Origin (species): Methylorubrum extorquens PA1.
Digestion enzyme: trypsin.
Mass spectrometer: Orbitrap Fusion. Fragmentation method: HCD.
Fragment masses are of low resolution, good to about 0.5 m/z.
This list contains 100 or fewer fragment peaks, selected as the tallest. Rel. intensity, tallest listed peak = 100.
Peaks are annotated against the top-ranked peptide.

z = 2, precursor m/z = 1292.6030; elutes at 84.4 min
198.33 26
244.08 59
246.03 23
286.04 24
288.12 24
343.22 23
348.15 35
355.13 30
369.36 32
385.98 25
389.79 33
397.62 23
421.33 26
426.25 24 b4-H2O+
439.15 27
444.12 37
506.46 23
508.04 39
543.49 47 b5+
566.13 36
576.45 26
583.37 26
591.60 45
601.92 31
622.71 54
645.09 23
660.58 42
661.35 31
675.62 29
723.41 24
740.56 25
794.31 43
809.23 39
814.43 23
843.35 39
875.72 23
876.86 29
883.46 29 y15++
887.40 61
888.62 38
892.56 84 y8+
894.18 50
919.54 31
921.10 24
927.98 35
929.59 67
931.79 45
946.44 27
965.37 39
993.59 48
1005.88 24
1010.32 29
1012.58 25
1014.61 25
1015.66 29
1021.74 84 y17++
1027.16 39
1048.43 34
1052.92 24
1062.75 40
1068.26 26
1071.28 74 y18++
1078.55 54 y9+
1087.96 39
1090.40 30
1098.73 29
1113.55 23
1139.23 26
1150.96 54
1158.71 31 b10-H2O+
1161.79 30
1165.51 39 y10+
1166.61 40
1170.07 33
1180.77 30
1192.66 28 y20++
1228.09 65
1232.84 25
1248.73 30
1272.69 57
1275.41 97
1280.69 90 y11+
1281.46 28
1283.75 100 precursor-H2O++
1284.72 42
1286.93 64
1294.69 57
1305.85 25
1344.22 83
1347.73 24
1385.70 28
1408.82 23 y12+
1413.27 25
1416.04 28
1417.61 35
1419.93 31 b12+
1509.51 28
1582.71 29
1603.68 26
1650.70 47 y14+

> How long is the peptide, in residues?
Residue count: 22.

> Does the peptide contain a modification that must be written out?
Negative.

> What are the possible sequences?
SLQDVYLDELKDSWSANDQMAR (99%)

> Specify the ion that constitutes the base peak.
The signal at m/z 1283.75 is annotated precursor-H2O++: the whole peptide after loss of water.